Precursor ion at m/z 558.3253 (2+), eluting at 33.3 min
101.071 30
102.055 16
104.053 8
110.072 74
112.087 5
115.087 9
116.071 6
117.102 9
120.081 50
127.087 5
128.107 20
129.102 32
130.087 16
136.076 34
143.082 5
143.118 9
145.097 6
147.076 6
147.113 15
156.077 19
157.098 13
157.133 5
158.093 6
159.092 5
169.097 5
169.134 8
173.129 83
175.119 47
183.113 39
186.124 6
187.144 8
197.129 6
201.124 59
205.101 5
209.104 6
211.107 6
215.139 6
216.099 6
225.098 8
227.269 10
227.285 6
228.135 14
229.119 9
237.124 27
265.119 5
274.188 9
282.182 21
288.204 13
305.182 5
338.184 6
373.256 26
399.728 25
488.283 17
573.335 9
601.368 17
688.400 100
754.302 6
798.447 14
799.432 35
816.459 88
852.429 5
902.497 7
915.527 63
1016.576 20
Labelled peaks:
101.071	immonium Q
112.087	immonium R-NH3
158.093	y1-NH3
173.129	a2
175.119	y1
183.113	b2-H2O
201.124	b2
216.099	internal QS
228.135	internal VQ
229.119	internal LD
274.188	y2
282.182	b3-H2O
373.256	y3
399.728	y7-H2O^2
488.283	y4
601.368	y5
688.400	y6
798.447	y7-H2O
799.432	y7-NH3
816.459	y7
915.527	y8
1016.576	y9
What it could be:
1) VTVQSLDVVR (0.99)
Formula: C48H86N14O16; Precursor error: +1.3 ppm

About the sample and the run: The protein sample was treated with trypsin for digestion. The peptide ions were fragmented by HCD.